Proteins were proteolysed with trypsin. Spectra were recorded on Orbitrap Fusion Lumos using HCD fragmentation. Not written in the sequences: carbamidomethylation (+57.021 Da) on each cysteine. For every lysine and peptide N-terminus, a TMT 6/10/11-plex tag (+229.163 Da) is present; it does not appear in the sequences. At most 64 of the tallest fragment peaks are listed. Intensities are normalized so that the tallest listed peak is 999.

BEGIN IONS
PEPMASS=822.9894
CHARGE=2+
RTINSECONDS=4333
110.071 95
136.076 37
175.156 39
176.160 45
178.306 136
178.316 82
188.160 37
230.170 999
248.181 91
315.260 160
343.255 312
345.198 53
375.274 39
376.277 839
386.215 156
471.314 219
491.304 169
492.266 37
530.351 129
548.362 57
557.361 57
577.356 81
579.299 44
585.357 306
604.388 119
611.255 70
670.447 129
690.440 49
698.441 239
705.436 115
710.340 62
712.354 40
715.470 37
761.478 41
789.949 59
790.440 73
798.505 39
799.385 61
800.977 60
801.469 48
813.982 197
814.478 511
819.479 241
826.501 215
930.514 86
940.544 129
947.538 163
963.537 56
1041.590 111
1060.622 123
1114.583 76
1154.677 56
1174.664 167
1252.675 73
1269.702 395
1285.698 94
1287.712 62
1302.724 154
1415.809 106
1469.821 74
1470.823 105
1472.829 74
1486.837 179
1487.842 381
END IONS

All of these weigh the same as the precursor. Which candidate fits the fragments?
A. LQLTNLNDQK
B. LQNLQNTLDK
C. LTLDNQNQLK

B, which is LQNLQNTLDK. Per candidate, the matched b and y ions number 6 for A, 18 for B and 4 for C.

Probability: 0.99
Fragment ions: 376.28 [y1], 491.30 [y2], 604.39 [y3], 705.44 [y4], 819.48 [y5], 947.54 [y6], 1060.62 [y7], 1174.66 [y8], 1302.72 [y9], 343.26 [b1], 471.31 [b2], 585.36 [b3], 698.44 [b4], 826.50 [b5], 940.54 [b6], 1041.59 [b7], 1154.68 [b8], 1269.70 [b9], 801.47 [y5-H2O], 930.51 [y6-NH3], 1285.70 [y9-NH3], 1252.68 [b9-NH3], 315.26 [a1], 557.36 [a3], 670.45 [a4], 798.51 [a5], 813.98 [prec-H2O++], 814.48 [prec-NH3++], 230.17 [cleaved tag]